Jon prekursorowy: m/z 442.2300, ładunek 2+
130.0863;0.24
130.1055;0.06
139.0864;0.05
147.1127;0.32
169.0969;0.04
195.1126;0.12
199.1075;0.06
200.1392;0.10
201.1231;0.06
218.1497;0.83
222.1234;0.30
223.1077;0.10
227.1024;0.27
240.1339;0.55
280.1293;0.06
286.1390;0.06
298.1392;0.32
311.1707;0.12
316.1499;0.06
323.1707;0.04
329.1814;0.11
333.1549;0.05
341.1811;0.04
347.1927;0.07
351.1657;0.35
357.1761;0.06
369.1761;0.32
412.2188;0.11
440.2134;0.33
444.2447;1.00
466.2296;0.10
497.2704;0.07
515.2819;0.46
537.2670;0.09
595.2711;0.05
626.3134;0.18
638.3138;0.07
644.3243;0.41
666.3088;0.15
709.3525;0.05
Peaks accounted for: y1-NH3 130.0863 | y1 147.1127 | internal AP 169.0969 | internal PE-CO 199.1075 | y2-H2O 200.1392 | y2-NH3 201.1231 | y2 218.1497 | b2-H2O 222.1234 | b2-NH3 223.1077 | internal PE 227.1024 | b2 240.1339 | internal EAP-H2O 280.1293 | internal EAP 298.1392 | y3-H2O 329.1814 | a3 341.1811 | y3 347.1927 | b3-H2O 351.1657 | b3 369.1761 | a4 412.2188 | b4 440.2134 | y4 444.2447 | y5-H2O 497.2704 | y5 515.2819 | b5 537.2670 | y6-H2O 626.3134 | a6 638.3138 | y6 644.3243 | b6 666.3088
Possible peptides:
* [Gln->pyro-Glu]-QKEAPEAK (confidence 0.99)
Elemental formula: C38H62N10O14 | Calculated mass: 882.4447 Da | Intensity explained: 90% | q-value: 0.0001 | From protein: Nucleolin (Ncl, P09405) | Protein positions: 289-296 | Precursor neutral mass: 882.445 Da

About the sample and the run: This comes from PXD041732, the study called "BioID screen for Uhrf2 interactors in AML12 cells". Sample from Mus musculus. The sample: strain: AML12; material: hepatocyte cell line cells; genotype: doxycycline-inducible Uhrf2-BioID; treatment: doxycycline + MG-132; dose: doxycycline 10 ug/ml, MG-132 5 uM; medium: DMEM, 10% FBS, 1% penicillin/streptomycin, 50 uM biotin; extract: streptavidin pull-down of biotinylated proteins. Cleavage enzyme: trypsin. Run on Q Exactive HF.